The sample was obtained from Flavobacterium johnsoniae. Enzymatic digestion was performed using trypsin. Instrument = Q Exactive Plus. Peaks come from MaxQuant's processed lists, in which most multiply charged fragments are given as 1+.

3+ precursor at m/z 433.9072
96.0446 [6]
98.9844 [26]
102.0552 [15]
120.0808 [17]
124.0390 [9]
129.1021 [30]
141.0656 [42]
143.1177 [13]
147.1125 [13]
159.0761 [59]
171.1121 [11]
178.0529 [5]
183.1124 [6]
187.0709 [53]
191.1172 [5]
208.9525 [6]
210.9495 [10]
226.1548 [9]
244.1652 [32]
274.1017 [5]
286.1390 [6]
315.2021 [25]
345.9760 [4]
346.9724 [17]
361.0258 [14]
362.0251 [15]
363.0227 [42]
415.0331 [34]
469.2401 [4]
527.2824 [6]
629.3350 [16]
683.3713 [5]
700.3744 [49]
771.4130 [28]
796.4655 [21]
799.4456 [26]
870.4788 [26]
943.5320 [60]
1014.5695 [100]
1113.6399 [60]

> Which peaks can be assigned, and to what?
1014.5695 [y9]; 943.5320 [y8]; 1113.6399 [y10]; 159.0761 [a2]; 187.0709 [b2]; 244.1652 [y2]; 129.1021 [y1-H2O]; 870.4788 [b8]; 315.2021 [y3]; 796.4655 [y7]; 120.0808 [imm. F]; 102.0552 [imm. E]; 143.1177 [internal VA-CO]; 147.1125 [y1]; 171.1121 [internal VA]; 226.1548 [y2-H2O]; 286.1390 [b3]; 527.2824 [y5]

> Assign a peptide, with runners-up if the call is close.
- GEVAFLRPDAPK, 99%